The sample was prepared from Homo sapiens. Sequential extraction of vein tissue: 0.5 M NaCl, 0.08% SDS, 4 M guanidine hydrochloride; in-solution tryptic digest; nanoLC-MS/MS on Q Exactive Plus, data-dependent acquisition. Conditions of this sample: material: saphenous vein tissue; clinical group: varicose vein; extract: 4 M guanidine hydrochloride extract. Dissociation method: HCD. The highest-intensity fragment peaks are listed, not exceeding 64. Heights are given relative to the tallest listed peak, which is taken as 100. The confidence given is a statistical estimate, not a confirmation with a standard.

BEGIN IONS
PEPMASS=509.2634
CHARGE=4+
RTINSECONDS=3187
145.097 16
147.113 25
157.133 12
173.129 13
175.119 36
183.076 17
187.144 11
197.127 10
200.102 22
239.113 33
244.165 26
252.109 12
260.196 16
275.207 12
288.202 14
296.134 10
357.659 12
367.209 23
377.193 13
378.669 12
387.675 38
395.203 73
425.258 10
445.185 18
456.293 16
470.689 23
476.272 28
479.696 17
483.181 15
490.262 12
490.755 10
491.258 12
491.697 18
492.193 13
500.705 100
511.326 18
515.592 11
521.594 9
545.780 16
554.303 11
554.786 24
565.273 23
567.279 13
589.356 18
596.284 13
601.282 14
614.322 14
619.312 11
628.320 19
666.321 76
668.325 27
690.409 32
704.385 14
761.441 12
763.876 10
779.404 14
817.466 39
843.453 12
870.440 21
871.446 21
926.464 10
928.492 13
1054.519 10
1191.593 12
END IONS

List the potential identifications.
HTGVIPTHHQFITNERF (prob. 99%)

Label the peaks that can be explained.
b2 239.113 | b3 296.134 | a4 367.209 | b4-H2O 377.193 | b4 395.203 | int. QFIT 490.262 | b9++ 490.755 | b9++ iso1 491.258 | b10-H2O++ 545.780 | b10++ 554.786 | y4 565.273 | int. PTHHQ 601.282 | b11-H2O++ 619.312 | b11++ 628.320 | y5 666.321 | y12++ 763.876 | y6 779.404 | b8 843.453 | y7 926.464 | y8 1054.519 | y9 1191.593

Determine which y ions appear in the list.
y4, y5, y6, y7, y8, y9 and y12.

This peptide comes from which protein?
Sorbin and SH3 domain-containing protein 1 (SORBS1, Q9BX66), residues 761 to 777.